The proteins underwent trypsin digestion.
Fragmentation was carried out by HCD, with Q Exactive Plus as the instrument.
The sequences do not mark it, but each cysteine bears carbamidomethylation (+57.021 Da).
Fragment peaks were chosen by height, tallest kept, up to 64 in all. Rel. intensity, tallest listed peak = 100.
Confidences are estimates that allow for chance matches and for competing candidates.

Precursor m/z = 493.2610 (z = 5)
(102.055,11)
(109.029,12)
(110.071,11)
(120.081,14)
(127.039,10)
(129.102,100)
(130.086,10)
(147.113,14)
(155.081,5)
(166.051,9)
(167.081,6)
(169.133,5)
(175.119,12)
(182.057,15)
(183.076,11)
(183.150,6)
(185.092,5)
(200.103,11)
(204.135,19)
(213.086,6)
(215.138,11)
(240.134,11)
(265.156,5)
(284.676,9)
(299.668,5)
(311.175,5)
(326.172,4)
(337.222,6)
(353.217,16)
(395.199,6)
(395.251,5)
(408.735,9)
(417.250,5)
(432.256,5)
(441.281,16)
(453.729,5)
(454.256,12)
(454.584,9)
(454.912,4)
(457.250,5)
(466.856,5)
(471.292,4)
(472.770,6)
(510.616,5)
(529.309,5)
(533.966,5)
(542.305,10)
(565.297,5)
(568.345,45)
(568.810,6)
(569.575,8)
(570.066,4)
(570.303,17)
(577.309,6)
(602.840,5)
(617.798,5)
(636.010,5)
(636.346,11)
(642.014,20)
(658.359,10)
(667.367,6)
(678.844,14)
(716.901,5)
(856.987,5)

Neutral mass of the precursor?
Applying (m/z − 1.00728) × 5 yields 2461.269 Da.

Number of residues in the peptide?
Length: 22 residues.

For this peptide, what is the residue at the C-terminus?
Lysine (K).

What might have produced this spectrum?
* AQKLPDLS[+79.9663]PVENKEHKPGPIGK [secure, 99%]

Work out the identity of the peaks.
- y1-H2O+, 129.102
- y6+, 568.345
- y2+, 204.135
- b4+, 441.281
- y1+, 147.113
- b2-NH3+, 183.076
- H immonium, 110.071
- b2+, 200.103
- E immonium, 102.055
- b6-NH3+, 636.346
- y12-H2O++, 658.359
- y1-NH3+, 130.086
- y6++, 284.676
- y8-NH3++, 408.735
- y9-H2O++, 472.770
- y12++, 667.367
- b10++, 565.297
- y8++, 417.250
- y14+++, 510.616
- y13++, 716.901
- b3-NH3+, 311.175
- y11++, 602.840
- y5+, 471.292
- LPD internal, 326.172

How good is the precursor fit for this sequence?
theoretical_mz=493.2619; error=-1.8 ppm.